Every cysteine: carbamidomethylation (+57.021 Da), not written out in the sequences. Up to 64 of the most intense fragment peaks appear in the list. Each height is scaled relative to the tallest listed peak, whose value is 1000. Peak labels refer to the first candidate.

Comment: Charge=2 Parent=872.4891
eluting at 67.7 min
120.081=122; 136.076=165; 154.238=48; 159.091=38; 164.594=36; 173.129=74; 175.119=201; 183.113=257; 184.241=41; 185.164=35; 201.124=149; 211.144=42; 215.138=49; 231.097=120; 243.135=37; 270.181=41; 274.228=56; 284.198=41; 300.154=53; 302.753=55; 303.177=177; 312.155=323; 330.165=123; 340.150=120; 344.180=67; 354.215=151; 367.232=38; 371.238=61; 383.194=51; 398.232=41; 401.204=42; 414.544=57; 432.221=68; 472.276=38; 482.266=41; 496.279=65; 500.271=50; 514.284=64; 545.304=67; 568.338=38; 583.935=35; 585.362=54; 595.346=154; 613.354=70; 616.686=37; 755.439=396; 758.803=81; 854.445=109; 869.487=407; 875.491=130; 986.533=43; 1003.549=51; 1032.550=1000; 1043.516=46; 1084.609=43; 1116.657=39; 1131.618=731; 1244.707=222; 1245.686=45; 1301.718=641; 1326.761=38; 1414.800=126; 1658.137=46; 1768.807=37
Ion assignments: 175.12 -> y1 +R | 303.18 -> y2 +Q | 432.22 -> y3 +E | 545.30 -> y4 +L | 755.44 -> y6 +PI | 869.49 -> y7 +N | 1032.55 -> y8 +Y | 1131.62 -> y9 +V | 1244.71 -> y10 +L | 1301.72 -> y11 +G | 1414.80 -> y12 +L | 201.12 -> b2 +VT | 330.17 -> b3 +E | 500.27 -> b5 +LG | 613.35 -> b6 +L | 875.49 -> b8 +VY | 183.11 -> b2-H2O | 312.16 -> b3-H2O | 482.27 -> b5-H2O | 595.35 -> b6-H2O | 173.13 -> a2 | 472.28 -> a5 | 585.36 -> a6 | 211.14 -> internal-PI | 215.14 -> internal-EL-CO | 231.10 -> internal-TE | 243.14 -> internal-EL | 270.18 -> internal-GLV | 284.20 -> internal-LGL | 300.15 -> internal-ELG | 344.18 -> internal-TEL | 401.20 -> internal-TELG | 136.08 -> immonium Y
Sequences that fit:
1) VTELGLVYNPILEQR (0.99)
Molecular formula: C79H130N20O24 | Calculated mass: 1742.9567 Da | Precursor error: +4.0 ppm | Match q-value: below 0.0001 | Protein match: Inositol-1-monophosphatase (Dmel\CG9391, Q7KTW5) | Location: 119-133 | Species: Drosophila melanogaster

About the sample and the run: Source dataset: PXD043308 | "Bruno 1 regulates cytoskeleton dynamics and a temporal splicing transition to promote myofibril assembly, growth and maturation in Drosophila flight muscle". Sample organism: Drosophila melanogaster. The sample: material: flight muscle. Enzyme: trypsin. Instrument = Q Exactive HF; fragmentation = HCD.